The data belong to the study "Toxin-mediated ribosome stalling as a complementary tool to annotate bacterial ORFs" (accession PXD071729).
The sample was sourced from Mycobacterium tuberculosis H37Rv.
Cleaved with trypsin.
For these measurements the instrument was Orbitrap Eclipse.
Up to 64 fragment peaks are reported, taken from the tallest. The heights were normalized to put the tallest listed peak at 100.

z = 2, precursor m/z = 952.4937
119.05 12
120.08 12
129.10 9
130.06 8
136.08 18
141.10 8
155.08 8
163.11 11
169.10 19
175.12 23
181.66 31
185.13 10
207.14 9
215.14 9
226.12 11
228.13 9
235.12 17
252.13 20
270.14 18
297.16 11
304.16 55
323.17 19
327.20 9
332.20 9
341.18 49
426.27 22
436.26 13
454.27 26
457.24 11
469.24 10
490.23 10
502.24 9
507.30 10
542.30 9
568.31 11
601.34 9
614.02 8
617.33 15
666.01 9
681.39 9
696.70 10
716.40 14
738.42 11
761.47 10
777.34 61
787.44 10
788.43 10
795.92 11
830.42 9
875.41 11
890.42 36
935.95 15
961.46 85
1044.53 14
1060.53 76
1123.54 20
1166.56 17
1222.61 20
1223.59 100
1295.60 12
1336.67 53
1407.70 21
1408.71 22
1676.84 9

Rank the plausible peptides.
AGVPATALYVALGTEADER
Assignment confidence: 99%
Competing matches: -

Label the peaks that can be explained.
ion	m/z
y11	1223.59
y9	961.46
y10	1060.53
y7	777.34
y2	304.16
y12	1336.67
int(PATA)	341.18
y8	890.42
int(PATAL)	454.27
y1	175.12
y13 isotope	1408.71
y13	1407.70
int(PAT-H2O)	252.13
int(PA)	169.10
int(PAT)	270.14
immonium Y	136.08
int(PATALY)	617.33
b7	568.31
int(AL)	185.13
y4	490.23
y16	1676.84
y16-NH3 2+	830.42
b3	228.13
b8	681.39
int(PA-CO)	141.10

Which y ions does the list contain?
y1, y2, y4, y7, y8, y9, y10, y11, y12, y13 and y16.